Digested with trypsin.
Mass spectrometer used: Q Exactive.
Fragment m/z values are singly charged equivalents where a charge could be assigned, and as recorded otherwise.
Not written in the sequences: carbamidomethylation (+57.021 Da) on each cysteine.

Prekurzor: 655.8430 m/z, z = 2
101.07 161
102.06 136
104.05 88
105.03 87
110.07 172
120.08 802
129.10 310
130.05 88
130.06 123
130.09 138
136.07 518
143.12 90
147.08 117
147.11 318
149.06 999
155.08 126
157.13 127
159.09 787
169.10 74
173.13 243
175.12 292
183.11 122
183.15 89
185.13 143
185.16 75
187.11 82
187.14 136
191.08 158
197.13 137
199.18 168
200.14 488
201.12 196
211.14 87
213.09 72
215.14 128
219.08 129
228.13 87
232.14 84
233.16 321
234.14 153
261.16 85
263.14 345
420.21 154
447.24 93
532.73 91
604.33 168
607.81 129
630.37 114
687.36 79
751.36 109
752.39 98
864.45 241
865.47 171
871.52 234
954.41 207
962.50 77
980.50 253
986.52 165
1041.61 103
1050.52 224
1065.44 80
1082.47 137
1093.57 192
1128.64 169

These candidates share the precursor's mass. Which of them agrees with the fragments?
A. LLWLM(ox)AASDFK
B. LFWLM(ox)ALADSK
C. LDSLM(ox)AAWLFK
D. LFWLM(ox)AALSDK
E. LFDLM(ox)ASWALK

Selected: B, LFWLM(ox)ALADSK. Matched b and y ion counts: 1 for A, 10 for B, 1 for C, 8 for D and 3 for E.

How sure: 99%
Annotated peaks: [(120.08, "imm. F"), (159.09, "imm. W"), (233.16, "a2"), (147.11, "y1"), (129.10, "y1-H2O"), (864.45, "y8"), (1050.52, "y9"), (604.33, "y6"), (986.52, "y9-CH4SO"), (420.21, "y4"), (234.14, "y2"), (130.09, "y1-NH3"), (751.36, "y7"), (447.24, "b3"), (104.05, "imm. M"), (261.16, "b2"), (687.36, "y7-CH4SO"), (962.50, "b8")]